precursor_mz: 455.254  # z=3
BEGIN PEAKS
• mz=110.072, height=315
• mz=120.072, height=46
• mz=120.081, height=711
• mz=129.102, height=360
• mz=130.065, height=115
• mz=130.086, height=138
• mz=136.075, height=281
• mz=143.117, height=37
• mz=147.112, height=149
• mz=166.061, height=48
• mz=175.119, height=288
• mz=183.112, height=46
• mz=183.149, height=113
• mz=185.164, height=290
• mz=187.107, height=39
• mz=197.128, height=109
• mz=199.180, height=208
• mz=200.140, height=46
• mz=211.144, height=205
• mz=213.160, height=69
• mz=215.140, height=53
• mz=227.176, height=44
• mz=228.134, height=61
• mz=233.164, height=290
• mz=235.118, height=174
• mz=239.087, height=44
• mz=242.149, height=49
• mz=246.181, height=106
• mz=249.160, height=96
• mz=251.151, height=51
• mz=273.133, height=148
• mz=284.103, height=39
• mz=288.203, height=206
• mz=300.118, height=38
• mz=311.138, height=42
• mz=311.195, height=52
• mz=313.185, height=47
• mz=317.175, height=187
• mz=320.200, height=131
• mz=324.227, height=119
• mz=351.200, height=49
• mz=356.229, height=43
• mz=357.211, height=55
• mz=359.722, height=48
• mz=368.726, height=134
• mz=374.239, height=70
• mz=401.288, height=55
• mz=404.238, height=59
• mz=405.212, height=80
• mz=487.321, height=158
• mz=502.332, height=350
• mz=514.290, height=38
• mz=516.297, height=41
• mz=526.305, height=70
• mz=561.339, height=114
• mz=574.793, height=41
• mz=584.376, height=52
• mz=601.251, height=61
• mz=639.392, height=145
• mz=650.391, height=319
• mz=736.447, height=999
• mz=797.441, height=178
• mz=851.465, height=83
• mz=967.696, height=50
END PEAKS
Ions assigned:
imm. H 110.072
y(1) 175.119
a(2) 185.164
b(2) 213.160
y(2) 288.203
y(5)-18^2 311.195
y(5)^2 320.200
y(6)-18^2 359.722
y(6)^2 368.726
y(3) 401.288
y(4) 502.332
y(5) 639.392
y(6) 736.447
y(7) 851.465
Interpretation: VLNWDPHTIIR
Estimated confidence: very strong
Formula: C63H98N18O16
Bonds covered: 8 of 10
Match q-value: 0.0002
Protein: Ras and EF-hand domain-containing protein homolog isoform X1 (726887, A0A7M7MUV1)
Residues: 508-518
Species: Apis mellifera
Measured neutral mass: 1362.740 Da
Residues the ladder does not order: V1-L2, N3-W4

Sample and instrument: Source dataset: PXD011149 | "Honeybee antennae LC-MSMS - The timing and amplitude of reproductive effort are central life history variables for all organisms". The specimen is from Apis mellifera. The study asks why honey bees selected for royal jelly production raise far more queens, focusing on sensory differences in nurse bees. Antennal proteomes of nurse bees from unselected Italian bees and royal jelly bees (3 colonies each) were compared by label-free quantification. Proteins were proteolysed with trypsin. MS/MS acquired on Q Exactive.